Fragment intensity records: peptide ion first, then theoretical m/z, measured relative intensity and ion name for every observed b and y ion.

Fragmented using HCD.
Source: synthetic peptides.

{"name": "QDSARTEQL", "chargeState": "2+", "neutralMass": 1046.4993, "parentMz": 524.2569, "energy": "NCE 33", "peakList": [[919.4479, 37, "y8"], [804.4210, 100, "y7"], [788.3533, 56, "b7"], [458.7096, 43, "b8(2+)"], [244.0928, 15, "b2"], [132.1019, 40, "y1"]]}

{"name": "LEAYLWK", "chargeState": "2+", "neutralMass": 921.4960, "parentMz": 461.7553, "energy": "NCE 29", "peakList": [[809.4192, 58, "y6"], [680.3766, 100, "y5"], [609.3395, 17, "y4"], [590.3184, 1, "b5"], [477.2344, 7, "b4"], [446.2762, 19, "y3"], [333.1921, 52, "y2"], [314.1711, 7, "b3"], [243.1339, 47, "b2"], [147.1128, 10, "y1"]]}

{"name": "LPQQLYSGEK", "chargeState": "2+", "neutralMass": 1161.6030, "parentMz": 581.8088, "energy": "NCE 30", "peakList": [[1049.5262, 5, "y9"], [952.4734, 10, "y8"], [824.4149, 12, "y7"], [696.3563, 7, "y6"], [583.2722, 8, "y5"], [580.3453, 1, "b5"], [525.2667, 100, "y9(2+)"], [476.7404, 4, "y8(2+)"], [467.2613, 4, "b4"], [420.2089, 5, "y4"], [339.2027, 2, "b3"], [333.1768, 2, "y3"], [276.1554, 1, "y2"], [211.1441, 6, "b2"], [147.1128, 7, "y1"]]}

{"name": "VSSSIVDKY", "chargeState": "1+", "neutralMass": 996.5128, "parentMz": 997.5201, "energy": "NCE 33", "peakList": [[898.4517, 14, "y8"], [816.4462, 16, "b8"], [811.4196, 18, "y7"], [724.3876, 9, "y6"], [688.3512, 17, "b7"], [637.3555, 10, "y5"], [573.3243, 13, "b6"], [524.2715, 78, "y4"], [474.2558, 100, "b5"], [425.2031, 69, "y3"], [361.1718, 56, "b4"], [310.1761, 86, "y2"], [187.1077, 21, "b2"]]}

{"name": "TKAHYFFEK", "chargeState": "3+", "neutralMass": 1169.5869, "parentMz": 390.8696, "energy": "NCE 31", "peakList": [[870.4145, 14, "y6"], [748.3777, 14, "b6"], [733.3555, 55, "y5"], [601.3093, 14, "b5"], [570.2922, 63, "y4"], [535.2769, 36, "y8(2+)"], [471.2294, 47, "y7(2+)"], [448.2267, 10, "b7(2+)"], [438.2459, 47, "b4"], [435.7109, 49, "y6(2+)"], [423.2238, 63, "y3"], [374.6925, 12, "b6(2+)"], [367.1814, 10, "y5(2+)"], [276.1554, 40, "y2"], [230.1499, 12, "b2"], [219.6266, 15, "b4(2+)"], [147.1128, 100, "y1"]]}

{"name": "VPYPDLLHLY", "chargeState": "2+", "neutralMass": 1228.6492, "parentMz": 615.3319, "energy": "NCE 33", "peakList": [[1130.5880, 8, "y9"], [1033.5353, 24, "y8"], [935.4985, 9, "b8"], [870.4720, 100, "y7"], [798.4396, 17, "b7"], [773.4192, 7, "y6"], [685.3555, 2, "b6"], [658.3923, 8, "y5"], [572.2715, 1, "b5"], [565.7977, 21, "y9(2+)"], [545.3082, 7, "y4"], [524.7949, 4, "b9(2+)"], [517.2713, 10, "y8(2+)"], [468.2529, 29, "b8(2+)"], [457.2445, 11, "b4"], [435.7396, 28, "y7(2+)"], [432.2242, 30, "y3"], [360.1918, 11, "b3"], [295.1652, 11, "y2"], [197.1284, 39, "b2"], [182.0812, 5, "y1"]]}

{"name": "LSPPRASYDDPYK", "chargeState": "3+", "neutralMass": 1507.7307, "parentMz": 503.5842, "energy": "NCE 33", "peakList": [[958.4153, 1, "y8"], [698.3306, 35, "y12(2+)"], [654.8146, 95, "y11(2+)"], [637.2828, 1, "y5"], [606.2882, 36, "y10(2+)"], [522.2559, 12, "y4"], [407.2289, 100, "y3"], [310.1761, 19, "y2"], [201.1234, 27, "b2"], [147.1128, 46, "y1"]]}

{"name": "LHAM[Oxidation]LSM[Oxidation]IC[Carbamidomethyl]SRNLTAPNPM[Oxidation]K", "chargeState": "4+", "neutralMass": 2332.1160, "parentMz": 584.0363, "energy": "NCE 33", "peakList": [[830.9020, 6, "b14(2+)"], [816.3743, 34, "b7"], [780.3782, 8, "b13(2+)"], [774.3815, 7, "y7"], [759.3818, 16, "y13(2+)"], [723.8362, 21, "b12(2+)"], [702.8398, 21, "y12(2+)"], [673.3338, 22, "y6"], [669.3389, 15, "b6"], [602.2966, 78, "y5"], [584.6127, 7, "y15(3+)"], [582.3068, 34, "b5"], [505.2439, 18, "y4"], [469.2228, 29, "b4"], [408.6908, 8, "b7(2+)"], [391.2010, 100, "y3"], [335.1731, 14, "b6(2+)"], [322.1874, 25, "b3"], [301.6520, 55, "y5(2+)"], [294.1482, 5, "y2"], [251.1503, 60, "b2"], [147.1128, 36, "y1"]]}

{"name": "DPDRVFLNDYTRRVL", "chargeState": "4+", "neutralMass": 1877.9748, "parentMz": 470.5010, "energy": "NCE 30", "peakList": [[957.4789, 1, "b8"], [843.4359, 1, "b7"], [730.3519, 8, "b6"], [698.3908, 4, "y11(2+)"], [648.8566, 28, "y10(2+)"], [588.6566, 54, "y14(3+)"], [583.2834, 17, "b5"], [575.3224, 84, "y9(2+)"], [556.3057, 86, "y13(3+)"], [518.7803, 100, "y8(2+)"], [517.9633, 19, "y12(3+)"], [484.2150, 13, "b4"], [479.2431, 4, "b8(2+)"], [432.9068, 2, "y10(3+)"], [422.2216, 2, "b7(2+)"], [404.2454, 46, "y6(2+)"], [387.2714, 1, "y3"], [383.8840, 1, "y9(3+)"], [365.6796, 3, "b6(2+)"], [346.1893, 1, "y8(3+)"], [322.7137, 1, "y5(2+)"], [292.1454, 2, "b5(2+)"], [242.6112, 5, "b4(2+)"], [231.1703, 1, "y2"], [213.0870, 4, "b2"], [132.1019, 9, "y1"]]}